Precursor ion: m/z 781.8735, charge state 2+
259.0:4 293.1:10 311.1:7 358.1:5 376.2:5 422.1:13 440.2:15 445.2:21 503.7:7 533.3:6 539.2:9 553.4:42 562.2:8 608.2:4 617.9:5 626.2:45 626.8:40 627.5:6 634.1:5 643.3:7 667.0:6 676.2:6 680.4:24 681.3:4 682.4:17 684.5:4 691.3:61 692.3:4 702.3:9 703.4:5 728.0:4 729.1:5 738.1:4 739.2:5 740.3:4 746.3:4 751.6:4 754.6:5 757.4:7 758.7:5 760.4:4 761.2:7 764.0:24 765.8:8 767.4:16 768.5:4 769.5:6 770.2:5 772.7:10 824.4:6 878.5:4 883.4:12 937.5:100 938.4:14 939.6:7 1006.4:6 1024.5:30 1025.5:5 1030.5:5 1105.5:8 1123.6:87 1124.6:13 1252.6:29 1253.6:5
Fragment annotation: 293.1 [y(2)-H2O], 311.1 [y(2)], 422.1 [y(3)-H2O], 440.2 [y(3)], 533.3 [b(3)], 539.2 [y(4)], 608.2 [y(5)-H2O], 626.2 [y(5)], 680.4 [b(4)], 681.3 [b(4) iso1], 767.4 [b(5)], 768.5 [b(5) iso1], 772.7 [precursor-H2O++], 824.4 [b(6)], 883.4 [y(8)], 937.5 [b(7)], 938.4 [b(7) iso1], 1006.4 [b(8)-H2O], 1024.5 [b(8)], 1025.5 [b(8) iso1], 1030.5 [y(9)], 1105.5 [b(9)-H2O], 1123.6 [b(9)], 1124.6 [b(9) iso1], 1252.6 [b(10)], 1253.6 [b(10) iso1]
Top hit: [TMT6plex]-DTSFSGLSVEEY
Conf.: confident
Elemental formula: C66[13C]4H104N13[15N]O26
Monoisotopic mass: 1561.7351 Da
Mass error: -1.7 ppm
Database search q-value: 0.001
Observed mass: 1561.732 Da
Termini: one end was not made by the enzyme

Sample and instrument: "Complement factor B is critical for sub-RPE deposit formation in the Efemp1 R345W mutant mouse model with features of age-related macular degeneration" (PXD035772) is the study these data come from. This one is from Mus musculus. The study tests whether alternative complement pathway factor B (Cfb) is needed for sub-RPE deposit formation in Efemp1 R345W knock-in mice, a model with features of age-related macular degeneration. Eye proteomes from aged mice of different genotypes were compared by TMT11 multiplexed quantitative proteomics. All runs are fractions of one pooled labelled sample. Digestion: trypsin. Instrument and fragmentation method: Orbitrap Fusion Lumos, CID. Fragment tolerance: 0.5 m/z.